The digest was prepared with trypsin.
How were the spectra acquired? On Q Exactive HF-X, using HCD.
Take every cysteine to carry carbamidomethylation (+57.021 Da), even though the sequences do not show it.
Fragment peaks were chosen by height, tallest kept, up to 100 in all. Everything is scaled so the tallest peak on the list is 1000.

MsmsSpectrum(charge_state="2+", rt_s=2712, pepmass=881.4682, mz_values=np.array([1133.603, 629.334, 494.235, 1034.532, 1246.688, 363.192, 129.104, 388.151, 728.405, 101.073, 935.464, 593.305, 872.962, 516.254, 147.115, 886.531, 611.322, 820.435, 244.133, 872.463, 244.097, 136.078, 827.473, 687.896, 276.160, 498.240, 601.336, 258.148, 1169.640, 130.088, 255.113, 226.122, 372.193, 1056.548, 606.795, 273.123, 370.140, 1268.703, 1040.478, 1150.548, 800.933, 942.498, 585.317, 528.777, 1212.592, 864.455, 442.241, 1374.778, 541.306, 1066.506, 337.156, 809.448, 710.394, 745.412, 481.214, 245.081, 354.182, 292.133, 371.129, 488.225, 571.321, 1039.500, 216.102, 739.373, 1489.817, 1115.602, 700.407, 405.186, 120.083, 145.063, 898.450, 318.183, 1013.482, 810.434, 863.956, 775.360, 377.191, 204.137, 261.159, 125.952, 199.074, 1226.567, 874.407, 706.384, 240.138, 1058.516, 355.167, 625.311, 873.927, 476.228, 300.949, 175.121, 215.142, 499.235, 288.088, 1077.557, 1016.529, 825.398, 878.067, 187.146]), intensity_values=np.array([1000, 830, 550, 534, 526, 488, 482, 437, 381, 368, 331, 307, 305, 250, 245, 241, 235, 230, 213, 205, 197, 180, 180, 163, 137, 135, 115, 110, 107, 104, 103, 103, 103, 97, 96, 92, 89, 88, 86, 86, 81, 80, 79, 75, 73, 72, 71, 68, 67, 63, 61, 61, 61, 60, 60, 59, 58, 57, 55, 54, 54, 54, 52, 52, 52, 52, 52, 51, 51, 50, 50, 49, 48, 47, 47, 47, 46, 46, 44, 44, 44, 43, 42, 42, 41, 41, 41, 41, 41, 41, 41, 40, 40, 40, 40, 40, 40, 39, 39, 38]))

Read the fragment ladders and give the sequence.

The precursor's neutral mass is 1760.922 Da, given m/z 881.4682 and charge 2+.

In the y series, reading runs from the C-terminus and begins at water plus a proton (19.018):
y1 147.115: +128.097 = K
y2 276.160: +129.045 = E
y3 363.192: +87.032 = S
y4 494.235: +131.043 = M
y5 593.305: +99.070 = V
y6 706.384: +113.079 = L/I
y7 820.435: +114.051 = N
y8 935.464: +115.029 = D
y9 1034.532: +99.068 = V
y10 1133.603: +99.071 = V
y11 1246.688: +113.085 = L/I
y12 1374.778: +128.090 = K
y13 1489.817: +115.039 = D
Final y -> MH+: 272.11 = an unread stretch

Reading from the N-terminal end, the b series starts at a proton (1.007):
b2 145.063: +144.056 = a gap that may be G + S (this step gives no order)
b3 273.123: +128.060 = Q
b4 388.151: +115.028 = D
b5 516.254: +128.103 = K
b6 629.334: +113.080 = L/I
b7 728.405: +99.071 = V
b8 827.473: +99.068 = V
b9 942.498: +115.025 = D
b10 1056.548: +114.050 = N
b11 1169.640: +113.092 = L/I
b12 1268.703: +99.063 = V

Partial sequence: [gap 144.056]QDKLVVDNLVMSEK. L is written for L/I.

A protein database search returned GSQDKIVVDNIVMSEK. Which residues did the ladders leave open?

Gap 144.056 -> GS (144.053)
Calculated mass 1760.898 Da; observed 1760.922 Da.

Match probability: 99%
Annotation: 147.12 -> y1, 276.16 -> y2, 363.19 -> y3, 494.24 -> y4, 593.31 -> y5, 706.38 -> y6, 820.44 -> y7, 935.46 -> y8, 1034.53 -> y9, 1133.60 -> y10, 1246.69 -> y11, 1374.78 -> y12, 687.90 -> y12++, 1489.82 -> y13, 745.41 -> y13++, 809.45 -> y14++, 145.06 -> b2, 273.12 -> b3, 388.15 -> b4, 516.25 -> b5, 629.33 -> b6, 728.41 -> b7, 827.47 -> b8, 942.50 -> b9, 1056.55 -> b10, 528.78 -> b10++, 1169.64 -> b11, 585.32 -> b11++, 1268.70 -> b12, 129.10 -> y1-H2O, 130.09 -> y1-NH3, 258.15 -> y2-H2O, 476.23 -> y4-H2O, 1016.53 -> y9-H2O, 1115.60 -> y10-H2O, 800.93 -> y14-NH3++, 255.11 -> b3-H2O, 370.14 -> b4-H2O, 371.13 -> b4-NH3, 498.24 -> b5-H2O, 611.32 -> b6-H2O, 710.39 -> b7-H2O, 601.34 -> a6, 700.41 -> a7, 872.46 -> prec-H2O++, 872.96 -> prec-NH3++, 216.10 -> internal SQ, 244.10 -> internal QD, 244.13 -> internal DK, 372.19 -> internal QDK, 101.07 -> Imm-Q